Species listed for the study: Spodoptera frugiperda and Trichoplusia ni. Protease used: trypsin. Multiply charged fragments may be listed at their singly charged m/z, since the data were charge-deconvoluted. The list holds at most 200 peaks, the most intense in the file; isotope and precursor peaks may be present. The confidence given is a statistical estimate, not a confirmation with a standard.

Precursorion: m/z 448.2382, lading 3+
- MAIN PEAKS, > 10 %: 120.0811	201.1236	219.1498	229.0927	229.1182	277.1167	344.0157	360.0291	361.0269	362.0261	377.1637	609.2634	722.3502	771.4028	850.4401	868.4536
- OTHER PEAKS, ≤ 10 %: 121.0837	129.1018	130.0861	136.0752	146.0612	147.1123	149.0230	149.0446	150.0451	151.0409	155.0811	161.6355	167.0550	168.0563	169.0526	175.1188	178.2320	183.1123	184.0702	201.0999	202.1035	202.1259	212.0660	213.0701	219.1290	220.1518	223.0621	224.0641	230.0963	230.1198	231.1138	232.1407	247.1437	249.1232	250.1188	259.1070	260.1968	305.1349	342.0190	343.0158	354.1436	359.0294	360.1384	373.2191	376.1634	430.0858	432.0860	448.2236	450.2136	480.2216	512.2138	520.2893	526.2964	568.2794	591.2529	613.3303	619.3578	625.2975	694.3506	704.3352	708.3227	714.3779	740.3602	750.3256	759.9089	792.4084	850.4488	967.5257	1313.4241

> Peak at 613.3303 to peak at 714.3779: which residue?
The separation is 101.0476, consistent with threonine (T) at residue mass 101.0477.

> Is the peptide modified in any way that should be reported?
No modification to report.

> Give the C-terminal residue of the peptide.
Lysine (K)

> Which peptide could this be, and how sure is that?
{"VEFVPGTSHEIK": "near certain"}

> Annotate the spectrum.
147.1123: y1
260.1968: y2
526.2964: y4
613.3303: y5
714.3779: y6
771.4028: y7
868.4536: y8
967.5257: y9
229.1182: b2
129.1018: y1-H2O
130.0861: y1-NH3
850.4401: y8-H2O
201.1236: a2
155.0811: int. PG
219.1498: int. FV-CO
247.1437: int. FV
249.1232: int. EF-CO
259.1070: int. EF-H2O
277.1167: int. EF
354.1436: int. SHE
480.2216: int. PGTSH
609.2634: int. PGTSHE
120.0811: immonium F
121.0837: immonium F 13C
202.1259: a2 13C
220.1518: int. FV-CO 13C
230.1198: b2 13C

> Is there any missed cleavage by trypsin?
Count: 0.

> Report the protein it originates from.
HECT-type E3 ubiquitin transferase (LOC113492385, A0A7E5VBK5, Trichoplusia ni), residues 85 to 96 (shared; other genes: 1).

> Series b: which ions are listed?
b2.

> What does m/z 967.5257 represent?
The identity of the m/z 967.5257 peak is y9: the last 9 residues (VPGTSHEIK), charge 1+.